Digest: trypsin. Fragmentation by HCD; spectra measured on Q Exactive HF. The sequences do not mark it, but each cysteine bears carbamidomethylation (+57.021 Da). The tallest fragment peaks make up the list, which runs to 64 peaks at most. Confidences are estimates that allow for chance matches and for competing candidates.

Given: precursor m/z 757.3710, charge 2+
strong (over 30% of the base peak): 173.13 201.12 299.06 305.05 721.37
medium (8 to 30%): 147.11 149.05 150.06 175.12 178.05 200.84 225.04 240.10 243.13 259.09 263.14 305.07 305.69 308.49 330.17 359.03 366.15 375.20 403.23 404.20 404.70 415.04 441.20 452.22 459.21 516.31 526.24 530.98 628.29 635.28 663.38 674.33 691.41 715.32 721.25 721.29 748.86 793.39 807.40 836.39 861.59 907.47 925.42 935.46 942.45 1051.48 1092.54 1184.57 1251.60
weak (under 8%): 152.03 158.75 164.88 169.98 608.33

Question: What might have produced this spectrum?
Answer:
#1 SLEELNLSHNNLM - 99%

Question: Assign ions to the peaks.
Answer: 173.13 [a2] | 201.12 [b2] | 330.17 [b3] | 1251.60 [b11] | 459.21 [b4] | 942.45 [y8] | 263.14 [y2] | 150.06 [y1] | 628.29 [y5] | 715.32 [y6] | 925.42 [y8-17] | 674.33 [b12-17^2] | 441.20 [b4-18] | 366.15 [internal HNN] | 452.22 [internal NLSH] | 1184.57 [y10] | 748.86 [parent-17^2]

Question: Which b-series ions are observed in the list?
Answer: b2, b3, b4 and b11.

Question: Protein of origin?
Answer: Leucine-rich repeat-containing protein 4B (Lrrc4b, P0C192), residues 280 to 292.